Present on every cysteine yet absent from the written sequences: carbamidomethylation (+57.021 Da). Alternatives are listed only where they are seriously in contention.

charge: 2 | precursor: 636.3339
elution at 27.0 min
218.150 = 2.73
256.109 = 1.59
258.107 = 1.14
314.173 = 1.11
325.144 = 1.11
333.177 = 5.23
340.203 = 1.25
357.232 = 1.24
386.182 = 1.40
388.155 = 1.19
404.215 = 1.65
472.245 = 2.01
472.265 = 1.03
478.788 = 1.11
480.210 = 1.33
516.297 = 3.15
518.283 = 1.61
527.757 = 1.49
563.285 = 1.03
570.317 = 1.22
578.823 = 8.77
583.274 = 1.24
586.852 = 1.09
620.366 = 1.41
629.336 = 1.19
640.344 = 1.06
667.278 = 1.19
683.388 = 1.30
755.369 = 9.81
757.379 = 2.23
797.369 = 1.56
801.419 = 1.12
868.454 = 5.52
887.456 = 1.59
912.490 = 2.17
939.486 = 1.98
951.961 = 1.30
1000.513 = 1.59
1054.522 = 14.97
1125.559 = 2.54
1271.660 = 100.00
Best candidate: DRLSPADLADAK - 0.99
Matched intensity: 84%
Cleavages seen: 10 of 11
Protein match: N-succinylarginine dihydrolase 2 (astB2, Q9A7W1)
Species: Caulobacter vibrioides
Neutral mass: 1270.653 Da
Peak annotations: precursor 1271.66; b(10) 1054.52; b(7) 755.37; y(11)^2 578.82; b(8) 868.45; y(3) 333.18; y(2) 218.15; b(11) 1125.56; b(4) 472.25; b(9) 939.49; y(4) 404.22; y(9) 887.46; y(10) 1000.51; b(10)^2 527.76; int. PADLAD 583.27; y(11)-NH3^2 570.32; int. ADA 258.11; b(6) 640.34; b(11)^2 563.29

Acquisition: The biological source of the sample is Caulobacter vibrioides NA1000. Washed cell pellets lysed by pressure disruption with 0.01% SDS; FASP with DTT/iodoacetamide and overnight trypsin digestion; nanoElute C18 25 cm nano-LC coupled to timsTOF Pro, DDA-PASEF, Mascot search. Conditions of this sample: strain: NA1000; material: whole cells. Proteins were digested with trypsin. Instrument used: timsTOF Pro.